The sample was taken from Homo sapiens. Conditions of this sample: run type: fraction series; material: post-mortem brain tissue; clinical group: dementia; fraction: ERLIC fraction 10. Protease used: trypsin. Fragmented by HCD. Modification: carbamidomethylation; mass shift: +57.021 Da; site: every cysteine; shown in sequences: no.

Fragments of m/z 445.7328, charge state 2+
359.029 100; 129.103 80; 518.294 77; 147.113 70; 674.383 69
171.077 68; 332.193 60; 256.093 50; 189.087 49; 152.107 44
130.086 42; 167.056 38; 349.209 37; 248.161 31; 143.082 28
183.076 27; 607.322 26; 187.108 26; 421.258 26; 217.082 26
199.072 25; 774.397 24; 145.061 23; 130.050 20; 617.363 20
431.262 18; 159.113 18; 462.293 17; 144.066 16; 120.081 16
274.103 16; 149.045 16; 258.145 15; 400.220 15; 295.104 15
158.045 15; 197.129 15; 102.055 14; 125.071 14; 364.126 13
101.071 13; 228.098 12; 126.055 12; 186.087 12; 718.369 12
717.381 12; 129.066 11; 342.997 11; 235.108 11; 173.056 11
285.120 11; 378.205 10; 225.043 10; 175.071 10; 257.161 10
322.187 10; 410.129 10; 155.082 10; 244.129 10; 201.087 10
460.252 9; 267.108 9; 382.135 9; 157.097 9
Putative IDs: {"N[Deamidated]TGVSVGQK": "confident, 99%"}
Theoretical neutral mass: 889.4505 Da
Mass error: +0.6 ppm
Matched intensity: 41%
Bond coverage: 6 of 8
Source protein: Opioid-binding protein/cell adhesion molecule (OPCML, Q14982)
Identified fragments: [(147.113, "y1"), (332.193, "y3"), (431.262, "y4"), (518.294, "y5"), (617.363, "y6"), (674.383, "y7"), (217.082, "b2"), (274.103, "b3"), (129.103, "y1-H2O"), (130.086, "y1-NH3"), (257.161, "y2-H2O"), (258.145, "y2-NH3"), (199.072, "b2-H2O"), (256.093, "b3-H2O"), (189.087, "a2"), (244.129, "int GVS"), (101.071, "immonium Q")]